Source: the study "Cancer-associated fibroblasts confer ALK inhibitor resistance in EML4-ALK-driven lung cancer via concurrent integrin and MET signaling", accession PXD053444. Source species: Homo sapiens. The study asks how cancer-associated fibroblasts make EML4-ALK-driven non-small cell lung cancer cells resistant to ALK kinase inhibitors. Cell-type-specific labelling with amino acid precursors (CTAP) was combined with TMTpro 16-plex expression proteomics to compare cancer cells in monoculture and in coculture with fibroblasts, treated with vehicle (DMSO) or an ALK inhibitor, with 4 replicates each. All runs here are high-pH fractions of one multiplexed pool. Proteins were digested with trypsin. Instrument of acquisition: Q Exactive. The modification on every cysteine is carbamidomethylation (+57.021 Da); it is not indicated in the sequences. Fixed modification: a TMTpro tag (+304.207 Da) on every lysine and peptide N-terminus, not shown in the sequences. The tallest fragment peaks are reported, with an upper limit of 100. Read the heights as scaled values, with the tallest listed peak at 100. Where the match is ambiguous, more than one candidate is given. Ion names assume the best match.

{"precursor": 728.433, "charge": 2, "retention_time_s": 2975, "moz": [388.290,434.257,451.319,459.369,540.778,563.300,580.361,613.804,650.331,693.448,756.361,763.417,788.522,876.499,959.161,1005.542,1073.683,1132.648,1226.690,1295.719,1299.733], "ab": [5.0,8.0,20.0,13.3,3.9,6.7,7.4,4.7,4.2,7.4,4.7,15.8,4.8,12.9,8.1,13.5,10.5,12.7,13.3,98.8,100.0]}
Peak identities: y1 = 451.319, b4 = 763.417, b6 = 1005.542, b5 = 876.499, b1 = 434.257, y2 = 580.361, y3 = 693.448, b2 = 563.300, y4-H2O = 788.522, b3 = 650.331
Best candidate: EESLLEK
Estimated probability: 95%
Mods: only the fixed ones
Share of listed intensity explained: 27%
Cleavages seen: 6 of 6
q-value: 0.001
Observed mass: 1454.851 Da
Residues the ladder does not order: none